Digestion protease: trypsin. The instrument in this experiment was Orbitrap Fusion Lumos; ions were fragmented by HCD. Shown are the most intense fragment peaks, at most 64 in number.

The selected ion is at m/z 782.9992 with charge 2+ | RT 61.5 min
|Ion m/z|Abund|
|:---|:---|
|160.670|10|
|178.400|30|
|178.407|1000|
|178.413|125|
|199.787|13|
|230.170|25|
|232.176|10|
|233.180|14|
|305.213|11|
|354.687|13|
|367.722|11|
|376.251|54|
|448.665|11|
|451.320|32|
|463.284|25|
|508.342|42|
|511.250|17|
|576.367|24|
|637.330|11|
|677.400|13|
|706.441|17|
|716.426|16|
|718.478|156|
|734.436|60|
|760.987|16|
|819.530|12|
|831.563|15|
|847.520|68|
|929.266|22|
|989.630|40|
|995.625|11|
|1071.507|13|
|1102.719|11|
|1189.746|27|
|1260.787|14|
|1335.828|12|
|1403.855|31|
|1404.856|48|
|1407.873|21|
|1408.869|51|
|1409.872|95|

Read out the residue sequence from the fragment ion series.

Precursor m/z 782.9992, charge 2+, neutral mass 1563.984 Da.

y-ion ladder, read starting at the C-terminus, from H2O plus a proton (19.018):
y1 451.320: +432.302 = K(+304.21)
y2 508.342: +57.022 = G
y4 718.478: +210.136 = a gap (could be L/I + P, in either order)
y5 831.563: +113.085 = L/I
y7 989.630: +158.067 = a gap (could be A + S, or G + T, in either order)
y8 1102.719: +113.089 = L/I
y9 1189.746: +87.027 = S
Mass difference, last y ion to MH+: 375.25 = A with the terminal +304.21

b series from the N-terminal end, starting value H+ (1.007):
b1 376.251: +375.244 = A with the terminal +304.21
b2 463.284: +87.033 = S
b3 576.367: +113.083 = L/I
b5 734.436: +158.069 = a gap (could be A + S, or G + T, in either order)
b6 847.520: +113.084 = L/I

Putting the steps together: (+304.21)-ASL[158.069]L[210.136]GK(+304.21). This is not a full sequence. Read L as L or I.

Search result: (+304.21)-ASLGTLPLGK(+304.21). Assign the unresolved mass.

Gap 158.069 -> GT (158.069)
Gap 210.136 -> PL (210.137)
Whole peptide: calculated 1563.985 Da, measured 1563.984.

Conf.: secure
Annotation:
- y_1, 451.320
- y_2, 508.342
- y_4, 718.478
- y_5, 831.563
- y_7, 989.630
- y_8, 1102.719
- y_9, 1189.746
- b_1, 376.251
- b_2, 463.284
- b_3, 576.367
- b_5, 734.436
- b_6, 847.520
- b_5-H2O, 716.426
- a_5, 706.441
- a_6, 819.530
- tag ion, 305.213